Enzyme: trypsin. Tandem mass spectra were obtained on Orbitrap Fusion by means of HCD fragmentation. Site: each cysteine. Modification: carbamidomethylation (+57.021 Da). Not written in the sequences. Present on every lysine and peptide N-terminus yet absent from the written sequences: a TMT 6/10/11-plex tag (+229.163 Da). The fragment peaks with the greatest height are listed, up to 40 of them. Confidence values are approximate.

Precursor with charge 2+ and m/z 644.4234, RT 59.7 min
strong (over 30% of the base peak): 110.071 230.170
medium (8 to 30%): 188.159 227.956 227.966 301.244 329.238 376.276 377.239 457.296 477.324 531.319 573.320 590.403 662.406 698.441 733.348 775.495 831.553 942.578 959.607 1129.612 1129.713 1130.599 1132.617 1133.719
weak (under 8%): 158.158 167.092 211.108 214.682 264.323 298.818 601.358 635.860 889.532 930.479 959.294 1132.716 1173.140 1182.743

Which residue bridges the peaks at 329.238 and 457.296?
The match is glutamine (Q): gap 128.058, residue mass 128.059.

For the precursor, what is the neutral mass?
The neutral mass is 1286.832 Da, from (m/z − 1.00728) × 2.

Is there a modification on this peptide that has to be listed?
Modifications to report: none.

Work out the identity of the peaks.
y1	376.276
y2	477.324
y3	590.403
y5	831.553
y6	959.607
b1	329.238
b2	457.296
b4	698.441
y6-NH3	942.578
a1	301.244
intact tag	230.170

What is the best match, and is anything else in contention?
#1 VQLQITK	0.98

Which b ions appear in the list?
b1, b2 and b4.

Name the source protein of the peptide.
Muscle-specific protein 300 kDa (Msp300, M9MRD1), residues 9854 to 9860.

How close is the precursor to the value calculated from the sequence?
-0.4 ppm, based on a calculated m/z of 644.4237.

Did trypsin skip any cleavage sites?
None present.